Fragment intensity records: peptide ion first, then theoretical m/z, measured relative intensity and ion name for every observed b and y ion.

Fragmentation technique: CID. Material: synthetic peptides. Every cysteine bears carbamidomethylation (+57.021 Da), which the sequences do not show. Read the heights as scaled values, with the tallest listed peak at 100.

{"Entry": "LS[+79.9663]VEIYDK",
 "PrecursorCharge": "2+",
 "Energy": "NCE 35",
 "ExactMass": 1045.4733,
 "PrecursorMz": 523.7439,
 "mass_to_charge": [262.140, 281.090, 334.169, 380.158, 383.703, 425.203, 509.201, 538.287, 622.285, 667.330, 766.398, 785.348, 900.375, 933.396],
 "h": [22, 37, 3, 9, 7, 100, 30, 42, 21, 72, 84, 4, 22, 27],
 "ion": ["y2+", "b2+", "y5++", "b3+", "y6++", "y3+", "b4+", "y4+", "b5+", "y5+", "y6+", "b6+", "b7+", "y7+"]}

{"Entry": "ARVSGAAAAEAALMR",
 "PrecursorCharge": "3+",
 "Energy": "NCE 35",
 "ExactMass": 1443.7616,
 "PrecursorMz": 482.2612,
 "mass_to_charge": [175.119, 228.146, 271.656, 281.163, 306.159, 307.174, 327.214, 342.693, 345.684, 378.212, 381.202, 414.246, 416.721, 419.243, 442.733, 452.239, 471.267, 490.281, 513.770, 516.269, 542.305, 559.785, 561.318, 570.312, 609.319, 613.342, 635.832, 684.379, 687.370, 690.360, 755.416, 761.397, 832.435, 884.458],
 "h": [16, 1, 5, 1, 46, 9, 2, 32, 8, 41, 18, 6, 10, 50, 100, 6, 8, 55, 88, 5, 5, 9, 54, 52, 10, 13, 31, 23, 5, 34, 9, 10, 1, 2],
 "ion": ["y1+", "b2+", "b6++", "y5++", "y2+", "b7++", "b3+", "b8++", "y6++", "b9++", "y7++", "b4+", "y8++", "y3+", "b10++", "y9++", "b5+", "y4+", "b12++", "y11++", "b6+", "y12++", "y5+", "b13++", "y13++", "b7+", "b14++", "b8+", "y14++", "y6+", "b9+", "y7+", "y8+", "b10+"]}

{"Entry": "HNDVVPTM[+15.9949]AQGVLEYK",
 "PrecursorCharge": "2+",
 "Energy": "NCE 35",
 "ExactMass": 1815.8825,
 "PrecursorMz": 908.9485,
 "mass_to_charge": [310.176, 367.136, 439.219, 466.204, 552.303, 565.273, 626.816, 676.350, 708.393, 754.364, 763.373, 835.896, 836.451, 981.446, 1054.524, 1109.504, 1155.571, 1252.624, 1265.594, 1351.693, 1378.678, 1450.761, 1507.721, 1565.788, 1670.784, 1679.831],
 "h": [5, 8, 3, 19, 6, 57, 1, 1, 6, 2, 2, 1, 3, 2, 2, 3, 2, 100, 5, 16, 3, 5, 7, 6, 2, 1],
 "ion": ["y2+", "b3+", "y3+", "b4+", "y4+", "b5+", "y11++", "y12++", "y6+", "b14++", "b7+", "b15++", "y7+", "b9+", "y9+", "b10+", "y10+", "y11+", "b12+", "y12+", "b13+", "y13+", "b14+", "y14+", "b15+", "y15+"]}

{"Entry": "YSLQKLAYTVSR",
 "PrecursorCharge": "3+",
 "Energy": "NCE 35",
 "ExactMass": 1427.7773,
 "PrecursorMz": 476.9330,
 "mass_to_charge": [175.119, 231.637, 251.103, 262.151, 313.169, 361.219, 364.187, 367.216, 402.734, 405.229, 462.267, 469.277, 484.266, 492.245, 533.306, 534.790, 584.324, 589.848, 620.340, 625.330, 627.840, 633.364, 696.367, 733.424, 804.461, 809.452, 967.525],
 "h": [9, 11, 36, 21, 39, 46, 9, 7, 38, 5, 91, 45, 4, 20, 30, 18, 55, 100, 5, 73, 11, 62, 16, 7, 27, 4, 5],
 "ion": ["y1+", "y4++", "b2+", "y2+", "y5++", "y3+", "b3+", "b6++", "b7++", "y7++", "y4+", "y8++", "b8++", "b4+", "y9++", "b9++", "b10++", "y10++", "b5+", "y5+", "b11++", "y11++", "y6+", "b6+", "b7+", "y7+", "b8+"]}

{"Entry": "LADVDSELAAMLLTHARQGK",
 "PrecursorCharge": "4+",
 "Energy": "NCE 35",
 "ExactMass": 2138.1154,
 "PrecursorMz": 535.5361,
 "mass_to_charge": [185.128, 187.115, 300.155, 399.224, 409.233, 432.912, 455.764, 470.606, 512.307, 513.621, 514.251, 577.827, 580.974, 613.345, 648.864, 652.339, 676.018, 705.406, 730.325, 769.927, 813.443, 843.409, 870.957, 914.447, 920.491],
 "h": [5, 4, 2, 3, 2, 3, 4, 5, 7, 2, 2, 6, 8, 21, 19, 100, 30, 10, 6, 4, 7, 4, 38, 1, 3],
 "ion": ["b2+", "y5+++", "b3+", "b4+", "y11+++", "y12+++", "y8++", "y13+++", "y9++", "y14+++", "b5+", "y10++", "y16+++", "y11++", "y12++", "y18+++", "y19+++", "y13++", "b7+", "y14++", "y15++", "b8+", "y16++", "b9+", "y17++"]}

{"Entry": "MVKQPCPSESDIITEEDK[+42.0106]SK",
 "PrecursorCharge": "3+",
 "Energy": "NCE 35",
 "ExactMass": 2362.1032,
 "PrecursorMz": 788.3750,
 "mass_to_charge": [231.116, 234.145, 359.211, 372.680, 404.250, 439.709, 487.270, 496.251, 519.277, 529.244, 552.793, 572.760, 584.323, 610.306, 630.273, 648.320, 653.822, 686.815, 718.344, 743.357, 744.353, 761.860, 777.362, 793.881, 810.386, 858.403, 878.410, 890.401, 922.924, 928.438, 938.928, 980.437, 991.494, 1002.957, 1057.480, 1065.490, 1067.004, 1104.578, 1109.006, 1116.539, 1144.513, 1219.605, 1259.539, 1306.637, 1372.624, 1485.708],
 "h": [1, 1, 3, 2, 5, 2, 12, 4, 12, 3, 5, 3, 3, 1, 22, 27, 2, 36, 1, 42, 30, 13, 40, 1, 26, 14, 100, 2, 7, 2, 21, 8, 60, 6, 9, 9, 47, 10, 9, 4, 2, 3, 6, 5, 4, 3],
 "ion": ["b2+", "y2+", "b3+", "b6++", "y3+", "y7++", "b4+", "y8++", "y4+", "b9++", "y9++", "b10++", "b5+", "y10++", "b11++", "y5+", "y11++", "b12++", "y12++", "b13++", "b6+", "y13++", "y6+", "b14++", "y14++", "b15++", "y7+", "y15++", "b16++", "b8+", "y16++", "b17++", "y8+", "y17++", "b9+", "b18++", "y18++", "y9+", "b19++", "y19++", "b10+", "y10+", "b11+", "y11+", "b12+", "b13+"]}

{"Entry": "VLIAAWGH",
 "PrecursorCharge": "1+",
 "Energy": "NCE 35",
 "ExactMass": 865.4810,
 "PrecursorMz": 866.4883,
 "mass_to_charge": [326.244, 397.281, 399.178, 468.318, 470.215, 541.252, 654.336, 711.419, 767.420],
 "h": [3, 10, 44, 21, 39, 100, 79, 66, 2],
 "ion": ["b3+", "b4+", "y3+", "b5+", "y4+", "y5+", "y6+", "b7+", "y7+"]}

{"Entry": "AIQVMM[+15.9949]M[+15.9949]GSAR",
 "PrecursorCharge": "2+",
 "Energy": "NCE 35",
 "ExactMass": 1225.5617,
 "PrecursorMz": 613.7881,
 "mass_to_charge": [175.119, 185.128, 246.156, 313.187, 333.188, 342.644, 390.210, 408.164, 412.255, 457.698, 521.728, 537.245, 543.296, 578.270, 684.280, 690.331, 815.321, 837.367, 894.388, 914.389, 981.420, 1042.448, 1052.457],
 "h": [3, 5, 10, 36, 9, 2, 20, 7, 22, 3, 100, 17, 15, 12, 36, 13, 72, 14, 8, 75, 14, 17, 14],
 "ion": ["y1+", "b2+", "y2+", "b3+", "y3+", "y6++", "y4+", "y7++", "b4+", "y8++", "y9++", "y5+", "b5+", "y10++", "y6+", "b6+", "y7+", "b7+", "b8+", "y8+", "b9+", "y9+", "b10+"]}

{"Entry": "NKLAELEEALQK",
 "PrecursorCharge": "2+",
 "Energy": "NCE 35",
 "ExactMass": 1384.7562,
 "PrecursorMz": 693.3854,
 "mass_to_charge": [243.145, 275.171, 356.229, 399.721, 415.735, 427.266, 459.293, 499.761, 515.774, 556.309, 572.316, 588.335, 620.333, 636.364, 669.393, 717.378, 798.436, 830.462, 927.478, 998.515, 1111.599, 1239.658],
 "h": [8, 1, 7, 10, 4, 2, 48, 4, 1, 45, 3, 63, 5, 8, 56, 100, 30, 87, 21, 22, 2, 1],
 "ion": ["b2+", "y2+", "b3+", "b7++", "y7++", "b4+", "y4+", "b9++", "y9++", "b5+", "y10++", "y5+", "b11++", "y11++", "b6+", "y6+", "b7+", "y7+", "b8+", "b9+", "b10+", "b11+"]}

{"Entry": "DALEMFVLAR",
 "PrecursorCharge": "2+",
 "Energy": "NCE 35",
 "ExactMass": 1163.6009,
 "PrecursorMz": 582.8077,
 "mass_to_charge": [175.119, 187.071, 246.156, 300.155, 303.192, 359.240, 368.712, 429.198, 433.234, 458.309, 489.776, 525.294, 560.238, 605.377, 707.307, 736.417, 806.375, 865.460, 919.459, 978.544, 990.496],
 "h": [14, 15, 77, 37, 2, 74, 4, 53, 10, 61, 62, 17, 89, 100, 41, 100, 48, 90, 77, 17, 28],
 "ion": ["y1+", "b2+", "y2+", "b3+", "y5++", "y3+", "y6++", "b4+", "y7++", "y4+", "y8++", "y9++", "b5+", "y5+", "b6+", "y6+", "b7+", "y7+", "b8+", "y8+", "b9+"]}